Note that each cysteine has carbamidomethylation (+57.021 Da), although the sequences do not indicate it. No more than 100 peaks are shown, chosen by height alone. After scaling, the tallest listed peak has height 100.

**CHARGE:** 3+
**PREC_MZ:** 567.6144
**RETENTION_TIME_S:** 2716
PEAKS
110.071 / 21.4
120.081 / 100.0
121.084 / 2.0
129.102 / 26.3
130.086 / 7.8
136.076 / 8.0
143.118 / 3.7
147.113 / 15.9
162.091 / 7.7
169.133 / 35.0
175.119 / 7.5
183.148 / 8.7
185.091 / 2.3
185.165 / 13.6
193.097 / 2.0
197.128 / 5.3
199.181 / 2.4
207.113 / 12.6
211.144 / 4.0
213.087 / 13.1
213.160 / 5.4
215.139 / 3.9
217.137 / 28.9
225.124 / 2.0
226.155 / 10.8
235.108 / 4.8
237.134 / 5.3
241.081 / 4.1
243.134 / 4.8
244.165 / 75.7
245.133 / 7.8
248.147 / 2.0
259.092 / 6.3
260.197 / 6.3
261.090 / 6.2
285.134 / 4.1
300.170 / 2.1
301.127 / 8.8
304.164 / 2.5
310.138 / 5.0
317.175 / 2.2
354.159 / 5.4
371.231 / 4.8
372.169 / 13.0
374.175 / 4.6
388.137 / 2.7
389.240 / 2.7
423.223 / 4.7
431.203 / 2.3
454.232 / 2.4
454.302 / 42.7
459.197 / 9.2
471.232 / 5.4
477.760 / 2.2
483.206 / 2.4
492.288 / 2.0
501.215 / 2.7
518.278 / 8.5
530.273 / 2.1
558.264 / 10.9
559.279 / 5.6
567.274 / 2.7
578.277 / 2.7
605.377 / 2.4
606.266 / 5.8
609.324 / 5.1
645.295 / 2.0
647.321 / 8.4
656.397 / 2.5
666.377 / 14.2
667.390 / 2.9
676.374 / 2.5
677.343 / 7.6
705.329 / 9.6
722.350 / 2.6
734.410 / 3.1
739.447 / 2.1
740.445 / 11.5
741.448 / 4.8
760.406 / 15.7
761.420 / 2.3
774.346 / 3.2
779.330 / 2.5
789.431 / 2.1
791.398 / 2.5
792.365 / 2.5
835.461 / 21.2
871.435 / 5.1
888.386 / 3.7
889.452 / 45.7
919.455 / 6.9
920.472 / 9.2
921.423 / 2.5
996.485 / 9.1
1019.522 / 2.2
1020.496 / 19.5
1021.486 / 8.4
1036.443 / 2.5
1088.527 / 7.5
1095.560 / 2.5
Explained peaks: Imm-H 110.071 | Imm-F 120.081 | Imm-F 13C 121.084 | y(1)-H2O+ 129.102 | y(1)-NH3+ 130.086 | y(1)+ 147.113 | a(2)+ 207.113 | y(2)-H2O+ 226.155 | b(2)+ 235.108 | y(2)+ 244.165 | internal PDP 310.138 | internal SFH 372.169 | internal PDPL 423.223 | y(4)+ 454.302 | internal SSFH 459.197 | internal SFHV 471.232 | b(5)+ 606.266 | y(6)+ 666.377 | a(6)+ 677.343 | b(6)+ 705.329 | b(7)-H2O+ 774.346 | b(7)+ 792.365 | b(8)+ 921.423 | y(9)+ 996.485 | y(10)+ 1095.560
Top hit: FSSFHVSENPDPLPK (very high, 98%)
Mods: none | Chemical formula: C78H113N19O24 | Error: +0.5 ppm | Bond coverage: 9 of 14 | Protein match: UDP-glucuronosyltransferase 1-3 (LOC413043, A0A7M7MKM0) | Residues: 270-284 | Organism: Apis mellifera | Precursor neutral mass: 1699.821 Da | Residues whose order the peaks leave open: F1-S2, S3-H5, P10-D11, P12-L13

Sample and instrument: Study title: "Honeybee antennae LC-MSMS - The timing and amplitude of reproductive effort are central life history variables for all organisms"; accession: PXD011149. Species of origin: Apis mellifera. Proteolytic enzyme: trypsin. The instrument in this experiment was Q Exactive.